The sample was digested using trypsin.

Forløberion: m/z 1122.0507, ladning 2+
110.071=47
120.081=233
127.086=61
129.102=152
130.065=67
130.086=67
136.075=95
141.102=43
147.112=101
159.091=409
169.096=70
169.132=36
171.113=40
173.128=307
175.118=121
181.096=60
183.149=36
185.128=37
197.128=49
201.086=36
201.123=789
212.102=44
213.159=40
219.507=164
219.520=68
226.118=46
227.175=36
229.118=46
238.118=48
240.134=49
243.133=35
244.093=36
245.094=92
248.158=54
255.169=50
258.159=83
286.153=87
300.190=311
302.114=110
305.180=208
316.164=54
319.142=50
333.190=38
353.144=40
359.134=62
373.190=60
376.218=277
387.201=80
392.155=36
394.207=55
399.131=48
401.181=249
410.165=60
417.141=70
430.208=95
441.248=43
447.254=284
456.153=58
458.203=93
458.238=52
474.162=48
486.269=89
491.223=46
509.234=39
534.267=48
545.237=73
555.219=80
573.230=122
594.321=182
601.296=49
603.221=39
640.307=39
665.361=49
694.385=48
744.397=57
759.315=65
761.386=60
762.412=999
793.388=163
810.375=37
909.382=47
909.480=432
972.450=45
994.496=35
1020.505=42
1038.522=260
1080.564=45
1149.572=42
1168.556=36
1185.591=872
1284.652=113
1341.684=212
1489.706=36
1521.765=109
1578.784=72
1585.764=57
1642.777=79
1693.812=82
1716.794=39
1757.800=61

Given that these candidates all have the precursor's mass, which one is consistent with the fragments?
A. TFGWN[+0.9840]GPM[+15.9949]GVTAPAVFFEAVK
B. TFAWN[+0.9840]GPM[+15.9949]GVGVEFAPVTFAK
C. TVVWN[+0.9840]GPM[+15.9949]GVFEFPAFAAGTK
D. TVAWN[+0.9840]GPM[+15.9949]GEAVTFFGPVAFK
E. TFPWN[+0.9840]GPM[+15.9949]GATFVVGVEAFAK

C, sequence TVVWN[+0.9840]GPM[+15.9949]GVFEFPAFAAGTK. The number of matched b and y ions is 1 for A, 1 for B, 22 for C, 3 for D and 1 for E.

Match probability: 98%
Annotated peaks:
* 762.412 = y8
* 1185.591 = y11
* 201.123 = b2
* 909.480 = y9
* 159.091 = imm. W
* 300.190 = b3
* 173.128 = a2
* 447.254 = y5
* 376.218 = y4
* 1038.522 = y10
* 401.181 = int. VWN[+0.9840]
* 120.081 = imm. F
* 1341.684 = y13
* 305.180 = y3
* 594.321 = y6
* 793.388 = y15^2
* 129.102 = y1-H2O
* 1284.652 = y12
* 302.114 = int. WN[+0.9840]
* 1521.765 = y15-CH4SO
* 147.112 = y1
* 458.203 = int. VWN[+0.9840]G
* 245.094 = int. PM[+15.9949]
* 486.269 = b4
* 286.153 = int. VW
* 258.159 = int. VW-CO
* 1693.812 = y17-CH4SO
* 387.201 = int. PAFA
* 1642.777 = y16
* 1578.784 = y16-CH4SO
* 417.141 = int. N[+0.9840]GPM[+15.9949]
* 169.096 = int. PA
* 130.086 = y1-NH3
* 359.134 = int. WN[+0.9840]G
* 1757.800 = y17
* 761.386 = y15-CH4SO^2
* 744.397 = y8-H2O
* 1585.764 = y15
* 316.164 = int. FPA
* 248.158 = y2
* 458.238 = int. PAFAA
* 665.361 = y7
* 601.296 = b5
* 972.450 = y18^2
* 141.102 = int. PA-CO
* 1020.505 = y10-H2O
* 640.307 = b6-H2O
* 1168.556 = y11-NH3
* 994.496 = b10-CH4SO